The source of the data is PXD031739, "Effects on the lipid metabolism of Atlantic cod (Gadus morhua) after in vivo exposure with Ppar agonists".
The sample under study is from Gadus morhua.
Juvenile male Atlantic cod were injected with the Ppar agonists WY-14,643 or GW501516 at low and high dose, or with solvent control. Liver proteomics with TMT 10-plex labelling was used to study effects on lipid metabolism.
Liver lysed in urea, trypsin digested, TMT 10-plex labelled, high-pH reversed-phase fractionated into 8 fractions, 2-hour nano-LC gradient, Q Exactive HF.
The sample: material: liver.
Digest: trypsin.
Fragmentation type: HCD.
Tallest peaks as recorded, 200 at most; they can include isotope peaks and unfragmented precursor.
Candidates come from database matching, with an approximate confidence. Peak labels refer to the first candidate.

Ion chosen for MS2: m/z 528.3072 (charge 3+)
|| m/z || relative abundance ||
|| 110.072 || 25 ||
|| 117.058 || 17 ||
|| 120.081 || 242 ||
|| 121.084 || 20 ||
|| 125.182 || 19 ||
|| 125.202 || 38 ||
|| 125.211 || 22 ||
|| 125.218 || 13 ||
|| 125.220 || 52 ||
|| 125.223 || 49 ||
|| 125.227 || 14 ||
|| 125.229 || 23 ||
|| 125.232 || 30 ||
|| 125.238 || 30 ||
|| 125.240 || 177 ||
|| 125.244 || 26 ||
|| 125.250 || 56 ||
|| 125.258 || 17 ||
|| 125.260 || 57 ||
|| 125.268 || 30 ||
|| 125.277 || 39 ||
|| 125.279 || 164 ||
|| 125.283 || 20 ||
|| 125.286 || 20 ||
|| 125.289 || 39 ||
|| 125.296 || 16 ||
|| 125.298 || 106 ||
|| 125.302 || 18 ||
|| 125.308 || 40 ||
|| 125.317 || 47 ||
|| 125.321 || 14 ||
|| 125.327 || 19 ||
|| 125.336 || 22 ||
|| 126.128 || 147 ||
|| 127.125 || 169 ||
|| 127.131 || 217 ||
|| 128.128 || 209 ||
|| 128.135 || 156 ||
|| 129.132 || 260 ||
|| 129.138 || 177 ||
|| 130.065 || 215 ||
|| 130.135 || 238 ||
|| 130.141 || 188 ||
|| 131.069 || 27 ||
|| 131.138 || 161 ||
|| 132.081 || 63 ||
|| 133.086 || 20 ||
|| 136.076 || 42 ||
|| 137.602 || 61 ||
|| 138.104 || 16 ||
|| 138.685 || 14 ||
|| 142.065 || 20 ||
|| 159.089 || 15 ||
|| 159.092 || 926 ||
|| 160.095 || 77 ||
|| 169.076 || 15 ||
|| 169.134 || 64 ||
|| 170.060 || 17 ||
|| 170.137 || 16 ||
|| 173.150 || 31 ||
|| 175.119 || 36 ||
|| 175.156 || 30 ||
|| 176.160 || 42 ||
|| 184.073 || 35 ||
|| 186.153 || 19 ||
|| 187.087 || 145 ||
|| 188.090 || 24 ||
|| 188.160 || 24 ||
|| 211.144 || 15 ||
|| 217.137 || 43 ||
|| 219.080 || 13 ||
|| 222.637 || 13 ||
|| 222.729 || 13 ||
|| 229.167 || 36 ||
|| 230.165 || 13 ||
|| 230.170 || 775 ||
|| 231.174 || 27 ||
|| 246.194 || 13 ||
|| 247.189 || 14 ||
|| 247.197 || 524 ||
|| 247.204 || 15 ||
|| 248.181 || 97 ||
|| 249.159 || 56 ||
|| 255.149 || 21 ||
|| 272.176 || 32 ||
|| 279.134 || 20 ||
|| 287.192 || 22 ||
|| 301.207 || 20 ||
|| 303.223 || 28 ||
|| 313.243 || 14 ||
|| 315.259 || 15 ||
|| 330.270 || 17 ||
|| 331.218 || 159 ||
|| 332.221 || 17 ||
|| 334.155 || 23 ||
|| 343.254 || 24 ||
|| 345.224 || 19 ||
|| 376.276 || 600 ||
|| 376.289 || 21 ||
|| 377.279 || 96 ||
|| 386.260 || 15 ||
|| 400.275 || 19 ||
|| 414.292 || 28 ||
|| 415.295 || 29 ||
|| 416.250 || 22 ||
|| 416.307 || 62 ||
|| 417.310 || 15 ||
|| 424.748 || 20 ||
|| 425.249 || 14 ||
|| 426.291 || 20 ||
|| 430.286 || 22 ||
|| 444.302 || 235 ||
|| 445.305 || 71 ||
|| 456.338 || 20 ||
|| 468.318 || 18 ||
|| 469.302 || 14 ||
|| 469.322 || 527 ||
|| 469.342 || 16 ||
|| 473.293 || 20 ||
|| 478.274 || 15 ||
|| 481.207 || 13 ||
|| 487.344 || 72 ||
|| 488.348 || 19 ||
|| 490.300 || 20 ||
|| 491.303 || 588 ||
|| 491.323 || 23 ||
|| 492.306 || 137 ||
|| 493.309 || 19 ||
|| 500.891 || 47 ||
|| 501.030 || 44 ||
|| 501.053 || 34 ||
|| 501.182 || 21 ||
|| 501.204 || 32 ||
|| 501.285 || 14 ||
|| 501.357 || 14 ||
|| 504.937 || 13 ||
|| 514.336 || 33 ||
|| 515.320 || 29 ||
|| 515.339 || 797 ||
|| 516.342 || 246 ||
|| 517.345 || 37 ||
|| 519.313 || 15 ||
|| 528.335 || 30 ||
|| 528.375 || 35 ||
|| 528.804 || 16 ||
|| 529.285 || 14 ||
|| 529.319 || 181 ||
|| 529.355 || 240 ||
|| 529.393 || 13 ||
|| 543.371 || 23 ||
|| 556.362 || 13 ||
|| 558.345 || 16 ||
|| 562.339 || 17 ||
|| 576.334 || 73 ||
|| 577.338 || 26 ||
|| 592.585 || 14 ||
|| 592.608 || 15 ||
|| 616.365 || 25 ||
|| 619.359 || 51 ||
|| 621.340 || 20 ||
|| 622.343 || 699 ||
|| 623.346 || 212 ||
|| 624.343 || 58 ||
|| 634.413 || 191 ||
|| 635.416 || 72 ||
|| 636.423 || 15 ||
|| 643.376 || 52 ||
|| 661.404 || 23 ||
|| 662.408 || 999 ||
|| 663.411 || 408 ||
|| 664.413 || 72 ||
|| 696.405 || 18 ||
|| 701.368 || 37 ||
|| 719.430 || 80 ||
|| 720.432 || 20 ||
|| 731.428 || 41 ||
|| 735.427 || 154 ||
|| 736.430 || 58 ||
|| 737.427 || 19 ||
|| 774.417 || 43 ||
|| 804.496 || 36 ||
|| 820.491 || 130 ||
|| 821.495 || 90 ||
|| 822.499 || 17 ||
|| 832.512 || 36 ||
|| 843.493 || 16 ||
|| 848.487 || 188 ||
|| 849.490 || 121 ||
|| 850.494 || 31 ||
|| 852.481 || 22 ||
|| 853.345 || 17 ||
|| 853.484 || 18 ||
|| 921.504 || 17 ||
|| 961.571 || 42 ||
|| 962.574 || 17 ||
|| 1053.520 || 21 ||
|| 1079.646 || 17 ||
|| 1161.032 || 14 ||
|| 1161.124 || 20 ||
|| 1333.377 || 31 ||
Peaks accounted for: y_1 at 376.276; y_2 at 491.303; y_3 at 622.343; y_4 at 735.427; y_5 at 921.504; b_1 at 331.218; b_2 at 444.302; b_3 at 515.339; b_4 at 662.408; b_5 at 848.487; b_6 at 961.571; y_2-H2O at 473.293; b_2-H2O at 426.291; a_1 at 303.223; a_2 at 416.307; a_3 at 487.344; a_4 at 634.413; a_5 at 820.491; FW internal at 334.155; imm. F at 120.081; imm. W at 159.092; tag ion at 230.170; reporter at 126.128; reporter at 127.125; reporter at 127.131; reporter at 128.128; reporter at 128.135; reporter at 129.132; reporter at 129.138; reporter at 130.135; reporter at 130.141; reporter at 131.138; imm. F iso1 at 121.084; imm. W iso1 at 160.095; tag ion iso1 at 231.174; b_1 iso1 at 332.221; y_1 iso1 at 377.279; a_2 iso1 at 417.310; b_2 iso1 at 445.305; a_3 iso1 at 488.348; y_2 iso1 at 492.306; y_2 iso2 at 493.309; b_3 iso1 at 516.342; b_3 iso2 at 517.345; y_3 iso1 at 623.346; a_4 iso1 at 635.416; a_4 iso2 at 636.423; b_4 iso1 at 663.411; b_4 iso2 at 664.413; y_4 iso1 at 736.430; y_4 iso2 at 737.427; a_5 iso1 at 821.495; a_5 iso2 at 822.499; b_5 iso1 at 849.490; b_5 iso2 at 850.494; b_6 iso1 at 962.574
Best match: (tmt)-TLAFWLMDK(tmt), probability 99%
Theoretical neutral mass: 1581.8995 Da | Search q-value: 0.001 | Protein: 1,4-alpha-glucan branching enzyme (gbe1b, A0A8C5FTA8) | Protein's organism: Gadus morhua | Order not fixed by the main ion series: none